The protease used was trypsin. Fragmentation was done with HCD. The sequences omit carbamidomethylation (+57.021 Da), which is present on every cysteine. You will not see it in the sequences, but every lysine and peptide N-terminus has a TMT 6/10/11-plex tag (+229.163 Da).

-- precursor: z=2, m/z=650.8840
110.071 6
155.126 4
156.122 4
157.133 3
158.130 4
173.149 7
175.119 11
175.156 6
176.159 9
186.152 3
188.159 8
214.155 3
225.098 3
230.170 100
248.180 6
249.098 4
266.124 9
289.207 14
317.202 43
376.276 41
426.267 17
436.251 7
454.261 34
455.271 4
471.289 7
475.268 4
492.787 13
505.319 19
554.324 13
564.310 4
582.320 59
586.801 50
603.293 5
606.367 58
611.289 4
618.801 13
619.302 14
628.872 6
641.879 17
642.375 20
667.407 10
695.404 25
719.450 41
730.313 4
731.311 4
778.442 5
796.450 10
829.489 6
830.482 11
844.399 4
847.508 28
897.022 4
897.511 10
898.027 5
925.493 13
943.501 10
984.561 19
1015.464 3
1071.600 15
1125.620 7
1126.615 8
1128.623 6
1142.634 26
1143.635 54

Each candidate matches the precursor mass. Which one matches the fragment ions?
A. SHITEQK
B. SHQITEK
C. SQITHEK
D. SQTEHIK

It is B, SHQITEK. Series b and y, matched ions: 7 for A, 13 for B, 8 for C and 5 for D.

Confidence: 99%
Ions assigned:
110.07,H immonium
230.17,intact tag
266.12,internal HQ
289.21,a1
317.20,b1
376.28,y1
426.27,a2
436.25,b2-H2O
454.26,b2
492.79,y6(2+)
505.32,y2
554.32,a3
564.31,b3-H2O
582.32,b3
606.37,y3
641.88,precursor-H2O(2+)
642.38,precursor-NH3(2+)
667.41,a4
695.40,b4
719.45,y4
778.44,b5-H2O
796.45,b5
830.48,y5-NH3
847.51,y5
925.49,b6
984.56,y6